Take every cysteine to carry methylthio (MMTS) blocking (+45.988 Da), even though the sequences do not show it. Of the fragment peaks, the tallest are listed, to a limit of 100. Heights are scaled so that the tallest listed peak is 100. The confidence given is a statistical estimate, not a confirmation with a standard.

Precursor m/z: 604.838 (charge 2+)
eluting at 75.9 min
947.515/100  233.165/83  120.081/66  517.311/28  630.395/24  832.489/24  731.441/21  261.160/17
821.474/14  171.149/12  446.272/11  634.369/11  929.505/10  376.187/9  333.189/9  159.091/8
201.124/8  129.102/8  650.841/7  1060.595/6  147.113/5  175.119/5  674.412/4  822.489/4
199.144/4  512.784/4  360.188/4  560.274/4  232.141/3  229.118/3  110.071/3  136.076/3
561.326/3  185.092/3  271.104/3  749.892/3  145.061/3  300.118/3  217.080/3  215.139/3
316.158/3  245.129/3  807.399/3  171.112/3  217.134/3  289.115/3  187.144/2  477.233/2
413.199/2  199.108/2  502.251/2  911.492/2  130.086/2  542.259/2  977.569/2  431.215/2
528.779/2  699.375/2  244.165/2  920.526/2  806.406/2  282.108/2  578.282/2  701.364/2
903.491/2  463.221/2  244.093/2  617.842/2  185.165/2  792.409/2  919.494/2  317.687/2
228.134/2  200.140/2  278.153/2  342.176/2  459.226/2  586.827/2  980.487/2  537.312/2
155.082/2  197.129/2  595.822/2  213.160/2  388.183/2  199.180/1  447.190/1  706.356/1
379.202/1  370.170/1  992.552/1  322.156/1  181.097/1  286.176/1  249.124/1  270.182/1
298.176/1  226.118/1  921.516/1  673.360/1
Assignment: FIDTTLAITGR via the M+1 peak
Match confidence: 0.90
Competing matches: none
Modified residues: none; Molecular formula: C54H90N14O17; Monoisotopic mass: 1206.6608 Da; Explained intensity: 69%; Bonds covered: 10 of 10; Observed mass: 1207.661 Da (M+1 peak); Order not fixed by the main ion series: none
Ion assignments:
120.081	immonium F
175.119	y1
187.144	internal TL-CO
197.129	internal TL-H2O
201.124	internal ID-CO
215.139	internal TL
217.080	internal DT
229.118	internal ID
232.141	y2
233.165	a2
261.160	b2
286.176	internal TLA
316.158	y3-NH3
333.189	y3
376.187	b3
431.215	internal IDTT
446.272	y4
459.226	b4-H2O
477.233	b4
517.311	y5
560.274	b5-H2O
578.282	b5
595.822	p-NH3(2+)
630.395	y6
673.360	b6-H2O
731.441	y7
832.489	y8
929.505	y9-H2O
947.515	y9
1060.595	y10
Looks chimeric with: SGSGVFISDIVK/2 at m/z 604.83, with b2 145.061, y1 147.113, b4 289.115, b5 388.183, y5 561.326, y6 674.412, y7 821.474, y9 977.569

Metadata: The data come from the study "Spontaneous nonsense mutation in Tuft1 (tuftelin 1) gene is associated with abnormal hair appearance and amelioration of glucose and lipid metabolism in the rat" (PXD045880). The sample is from Rattus norvegicus. Sample conditions: strain: BXH6 recombinant inbred; material: liver; genotype: Tuft1 nonsense mutant. Digestion of the proteins employed trypsin. MS instrument: Orbitrap Exploris 480 | fragmentation: HCD.